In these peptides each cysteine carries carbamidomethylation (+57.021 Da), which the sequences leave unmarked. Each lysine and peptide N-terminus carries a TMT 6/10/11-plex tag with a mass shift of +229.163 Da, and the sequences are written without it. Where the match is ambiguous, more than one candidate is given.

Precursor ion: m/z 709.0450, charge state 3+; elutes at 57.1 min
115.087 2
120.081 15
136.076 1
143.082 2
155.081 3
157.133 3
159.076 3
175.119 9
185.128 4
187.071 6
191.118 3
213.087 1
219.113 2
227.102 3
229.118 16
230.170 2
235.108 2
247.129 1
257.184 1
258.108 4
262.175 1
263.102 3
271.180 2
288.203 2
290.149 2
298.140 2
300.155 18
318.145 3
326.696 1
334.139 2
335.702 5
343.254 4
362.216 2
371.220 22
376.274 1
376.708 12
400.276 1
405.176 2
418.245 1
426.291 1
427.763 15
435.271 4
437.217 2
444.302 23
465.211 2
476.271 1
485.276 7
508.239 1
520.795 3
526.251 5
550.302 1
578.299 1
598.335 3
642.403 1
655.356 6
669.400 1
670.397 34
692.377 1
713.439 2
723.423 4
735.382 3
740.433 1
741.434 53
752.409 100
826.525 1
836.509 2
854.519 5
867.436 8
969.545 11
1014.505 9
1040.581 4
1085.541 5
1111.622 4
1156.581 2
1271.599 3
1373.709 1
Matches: {"LTPEALDAAFDPGYFLR": 0.99}
Elemental formula: C97[13C]4H150N21[15N]O28; Calculated mass: 2124.1094 Da; From protein: Adenylosuccinate lyase (DQK91_03255, A0A6P1ZMV8); Position in protein: 403-419; Protein's organism: Oceanidesulfovibrio marinus; Order not shown by the fragments: P3-E4
Fragment matches: internal AA-CO = 115.087; imm(F) = 120.081; imm(Y) = 136.076; internal AA = 143.082; internal PG = 155.081; internal AL-CO = 157.133; internal DA-CO = 159.076; y1 = 175.119; internal AL = 185.128; internal DA = 187.071; internal AF-CO = 191.118; internal DP = 213.087; internal AF = 219.113; internal PE = 227.102; internal LD = 229.118; cleaved tag = 230.170; internal FD-CO = 235.108; internal DAA = 258.108; internal FD = 263.102; y2-NH3 = 271.180; y2 = 288.203; internal AAF = 290.149; internal PEA = 298.140; internal ALD = 300.155; internal PGY = 318.145; internal AFD = 334.139; b1 = 343.254; y6^2 = 376.708; internal DAAF = 405.176; y3-NH3 = 418.245; b2-H2O = 426.291; y3 = 435.271; b2 = 444.302; internal PGYF = 465.211; internal PEALD = 526.251; internal PGYFL = 578.299; y4 = 598.335; a4 = 642.403; y5 = 655.356; b4 = 670.397; a5 = 713.439; b5-H2O = 723.423; y6-NH3 = 735.382; b5 = 741.434; y6 = 752.409; a6 = 826.525; b6-H2O = 836.509; b6 = 854.519; y7 = 867.436; b7 = 969.545; y8 = 1014.505; b8 = 1040.581; y9 = 1085.541; b9 = 1111.622; y10 = 1156.581; y11 = 1271.599; b11 = 1373.709

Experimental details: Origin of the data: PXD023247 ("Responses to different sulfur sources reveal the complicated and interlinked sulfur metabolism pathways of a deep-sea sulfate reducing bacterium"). Source organism: Oceanidesulfovibrio marinus. Experimental condition: run type: fraction series; strain: CS1; material: cells. The digesting enzyme was trypsin. Acquisition: HCD on Q Exactive Plus.